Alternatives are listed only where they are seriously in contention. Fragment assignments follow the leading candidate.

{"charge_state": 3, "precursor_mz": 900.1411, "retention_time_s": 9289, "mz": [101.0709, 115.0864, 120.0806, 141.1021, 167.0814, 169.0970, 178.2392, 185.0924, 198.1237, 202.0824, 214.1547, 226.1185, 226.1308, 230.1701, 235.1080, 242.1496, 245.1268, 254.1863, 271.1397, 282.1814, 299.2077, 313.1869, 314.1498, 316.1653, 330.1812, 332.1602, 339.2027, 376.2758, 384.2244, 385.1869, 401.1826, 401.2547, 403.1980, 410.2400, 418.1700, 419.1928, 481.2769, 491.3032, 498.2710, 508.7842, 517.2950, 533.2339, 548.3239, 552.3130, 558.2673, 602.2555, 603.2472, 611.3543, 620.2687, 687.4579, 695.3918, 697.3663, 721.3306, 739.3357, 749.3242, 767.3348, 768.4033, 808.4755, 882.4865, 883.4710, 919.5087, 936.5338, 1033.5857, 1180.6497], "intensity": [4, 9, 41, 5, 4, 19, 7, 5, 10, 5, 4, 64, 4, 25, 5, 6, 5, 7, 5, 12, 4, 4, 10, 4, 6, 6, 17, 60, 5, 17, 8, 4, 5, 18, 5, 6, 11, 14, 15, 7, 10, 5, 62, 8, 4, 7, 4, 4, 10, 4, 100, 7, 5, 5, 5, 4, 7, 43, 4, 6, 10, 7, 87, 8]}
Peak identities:
y1 +K(tmt)	376.2758
y2 +D	491.3032
y3 +G	548.3239
y4 +F	695.3918
y5 +I	808.4755
y6 +Q	936.5338
y7 +P	1033.5857
y7++	517.2950
y8 +F	1180.6497
y6-NH3	919.5087
y7-NH3++	508.7842
b3-H2O	330.1812
b5-H2O	498.2710
b6-H2O	611.3543
int(PA-CO)	141.1021
int(PS-H2O)	167.0814
int(PA)	169.0970
int(PS)	185.0924
int(PQ-CO)	198.1237
int(SN)	202.0824
int(IQ-CO)	214.1547
int(PQ)	226.1185
int(SF)	235.1080
int(IQ)	242.1496
int(FP)	245.1268
int(QAA)	271.1397
int(PAI)	282.1814
int(AIQ)	313.1869
int(SFP-H2O)	314.1498
int(FPA)	316.1653
int(SFP)	332.1602
int(PQI)	339.2027
int(AIQA)	384.2244
int(SFPA)	403.1980
int(PAIQ)	410.2400
int(PSFS)	419.1928
int(PAIQA)	481.2769
int(PSFSN)	533.2339
int(PAIQAA)	552.3130
int(PSFSNS)	620.2687
Imm-Q	101.0709
Imm-F	120.0806
tag ion	230.1701
Possible sequences:
1. ISFPAIQAAPSFSNSFPQIFGDK(tmt) [0.90]
Modifications: a TMT 6/10/11-plex tag on K23
Formula: C124[13C]4H189N28[15N]O35
Error: +0.3 ppm
Intensity explained: 86%
Cleavages seen: 8 of 22
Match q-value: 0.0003
Protein match: Tryptophan--tRNA ligase, cytoplasmic (WARS1, A0ABI7XNA1)
Species: Felis catus
Precursor neutral mass: 2697.401 Da

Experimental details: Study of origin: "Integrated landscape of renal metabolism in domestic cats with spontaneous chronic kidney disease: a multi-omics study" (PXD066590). In terms of species, the sample is from Felis catus. The sample: material: kidney medulla. Digested with trypsin. Which instrument? Orbitrap Fusion Lumos.